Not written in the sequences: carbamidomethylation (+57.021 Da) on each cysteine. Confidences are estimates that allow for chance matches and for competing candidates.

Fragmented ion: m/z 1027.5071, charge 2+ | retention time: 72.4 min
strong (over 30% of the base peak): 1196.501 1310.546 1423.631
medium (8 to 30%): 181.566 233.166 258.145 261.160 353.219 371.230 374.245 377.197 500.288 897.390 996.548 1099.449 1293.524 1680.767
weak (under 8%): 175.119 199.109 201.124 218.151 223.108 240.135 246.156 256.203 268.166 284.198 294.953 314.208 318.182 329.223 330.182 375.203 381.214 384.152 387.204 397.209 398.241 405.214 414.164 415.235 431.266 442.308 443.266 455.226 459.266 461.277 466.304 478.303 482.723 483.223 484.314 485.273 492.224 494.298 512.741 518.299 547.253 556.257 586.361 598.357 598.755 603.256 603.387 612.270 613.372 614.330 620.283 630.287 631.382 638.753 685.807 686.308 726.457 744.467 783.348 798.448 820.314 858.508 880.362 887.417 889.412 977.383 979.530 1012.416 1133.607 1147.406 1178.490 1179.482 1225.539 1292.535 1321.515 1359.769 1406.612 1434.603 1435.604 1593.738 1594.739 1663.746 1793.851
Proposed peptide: FLLSK[Acetyl]LNPSDNYQDMAR
Est. probability: 0.99
PTMs: acetylation on K5
Molecular formula: C90H140N24O29S
Intensity explained: 77%
Protein match: Protein transport protein SEC23 (SEC23, P15303)
Protein positions: 723-739
Organism: Saccharomyces cerevisiae
Neutral mass: 2053.000 Da
Residues whose order the peaks leave open: F1-L2
Peak assignments: y1 = 175.119, internal LS = 201.124, a2 = 233.166, internal SK[Acetyl]-H2O = 240.135, y2 = 246.156, internal K[Acetyl]L-CO = 256.203, internal SK[Acetyl] = 258.145, b2 = 261.160, internal K[Acetyl]L = 284.198, internal LLS = 314.208, internal LSK[Acetyl]-H2O = 353.219, internal LSK[Acetyl] = 371.230, b3 = 374.245, y3 = 377.197, internal K[Acetyl]LN = 398.241, internal NPSD = 414.164, b4-H2O = 443.266, b4 = 461.277, internal LLSK[Acetyl] = 484.314, internal SK[Acetyl]LN = 485.273, y4 = 492.224, y10++ = 598.755, y5-NH3 = 603.256, a5 = 603.387, b5-H2O = 613.372, y5 = 620.283, b5 = 631.382, b6-H2O = 726.457, b6 = 744.467, y6 = 783.348, b7 = 858.508, y7-NH3 = 880.362, y7 = 897.390, y8 = 1012.416, y9 = 1099.449, y10-H2O = 1178.490, y10-NH3 = 1179.482, y10 = 1196.501, y11-H2O = 1292.535, y11-NH3 = 1293.524, y11 = 1310.546, y12-NH3 = 1406.612, y12 = 1423.631, y13 = 1593.738, y13 iso1 = 1594.739, y14-NH3 = 1663.746, y14 = 1680.767, y15 = 1793.851

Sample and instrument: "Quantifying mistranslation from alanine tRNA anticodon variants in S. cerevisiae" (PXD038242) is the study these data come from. The sample is from Saccharomyces cerevisiae. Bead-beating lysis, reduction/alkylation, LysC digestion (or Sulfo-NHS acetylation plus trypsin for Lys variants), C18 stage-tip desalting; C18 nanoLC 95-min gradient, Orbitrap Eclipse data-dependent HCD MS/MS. The peptides result from digestion with trypsin. Fragmentation: HCD; instrument: Orbitrap Eclipse.